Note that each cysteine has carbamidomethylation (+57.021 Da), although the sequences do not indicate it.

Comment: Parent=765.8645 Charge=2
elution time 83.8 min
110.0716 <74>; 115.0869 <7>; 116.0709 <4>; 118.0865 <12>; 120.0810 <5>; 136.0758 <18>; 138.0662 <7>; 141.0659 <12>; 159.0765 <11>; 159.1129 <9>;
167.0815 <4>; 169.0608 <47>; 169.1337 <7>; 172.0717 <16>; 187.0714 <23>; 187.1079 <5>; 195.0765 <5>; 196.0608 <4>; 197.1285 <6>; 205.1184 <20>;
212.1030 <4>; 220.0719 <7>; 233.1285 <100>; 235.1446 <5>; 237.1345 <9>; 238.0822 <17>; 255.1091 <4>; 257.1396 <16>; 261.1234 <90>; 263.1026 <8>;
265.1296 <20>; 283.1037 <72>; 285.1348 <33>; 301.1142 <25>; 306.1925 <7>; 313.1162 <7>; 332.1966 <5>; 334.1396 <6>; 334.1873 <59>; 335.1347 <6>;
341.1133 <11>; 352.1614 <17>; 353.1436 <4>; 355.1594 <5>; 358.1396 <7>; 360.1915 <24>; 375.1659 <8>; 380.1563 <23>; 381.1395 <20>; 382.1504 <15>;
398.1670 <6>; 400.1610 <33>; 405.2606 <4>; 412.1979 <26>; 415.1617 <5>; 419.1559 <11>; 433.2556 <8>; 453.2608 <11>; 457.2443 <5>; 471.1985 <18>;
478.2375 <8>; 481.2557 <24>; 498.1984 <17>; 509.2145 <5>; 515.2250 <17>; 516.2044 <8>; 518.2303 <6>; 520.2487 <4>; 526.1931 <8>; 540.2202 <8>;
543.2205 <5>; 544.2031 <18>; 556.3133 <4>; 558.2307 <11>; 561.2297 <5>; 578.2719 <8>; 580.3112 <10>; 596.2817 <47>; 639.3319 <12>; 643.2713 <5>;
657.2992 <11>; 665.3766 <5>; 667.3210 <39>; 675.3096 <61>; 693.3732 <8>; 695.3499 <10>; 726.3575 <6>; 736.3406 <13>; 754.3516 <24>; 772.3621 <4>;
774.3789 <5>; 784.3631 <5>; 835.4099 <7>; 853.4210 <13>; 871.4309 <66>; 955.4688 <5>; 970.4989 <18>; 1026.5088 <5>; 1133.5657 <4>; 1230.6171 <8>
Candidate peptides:
#1 EGNPYVPVHFDASV | 99%
Formula: C70H99N17O22
Error: -0.4 ppm
Explained intensity: 54%
Bond coverage: 9 of 13
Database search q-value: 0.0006
Protein: Ribonuclease pancreatic (RNASE1, P61823)
Organism: Bos taurus
Neutral mass: 1529.714 Da
Cleavage: one end was not made by the enzyme
Order not fixed by the main ion series: E1-G2, H9-A12
Labelled peaks: 110.0716 [imm H] | 118.0865 [y1] | 120.0810 [imm F] | 136.0758 [imm Y] | 159.0765 [a2] | 169.0608 [b2-H2O] | 187.0714 [b2] | 187.1079 [y2-H2O] | 205.1184 [y2] | 283.1037 [b3-H2O] | 301.1142 [b3] | 334.1396 [FDA internal] | 334.1873 [PVH internal] | 360.1915 [PYV internal] | 375.1659 [NPY internal] | 380.1563 [b4-H2O] | 381.1395 [b4-NH3] | 398.1670 [b4] | 400.1610 [HFD internal] | 433.2556 [VPVH internal] | 457.2443 [PYVP internal] | 471.1985 [HFDA internal] | 481.2557 [PVHF internal] | 543.2205 [b5-H2O] | 544.2031 [b5-NH3] | 556.3133 [PYVPV internal] | 561.2297 [b5] | 596.2817 [PVHFD internal] | 643.2713 [b6-NH3] | 657.2992 [y6-H2O] | 667.3210 [PVHFDA internal] | 675.3096 [y6] | 693.3732 [PYVPVH internal] | 774.3789 [y7] | 853.4210 [y8-H2O] | 871.4309 [y8] | 970.4989 [y9] | 1133.5657 [y10] | 1230.6171 [y11]

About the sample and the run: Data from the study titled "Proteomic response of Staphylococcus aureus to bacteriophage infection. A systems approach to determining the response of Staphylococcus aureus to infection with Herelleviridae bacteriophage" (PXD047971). The origin of the sample is Staphylococcus aureus. Sample details: strain: SA191REV (sequence type 239); material: cells; medium: LB. The sample was digested using trypsin. Measurements were performed with Q Exactive HF as the instrument.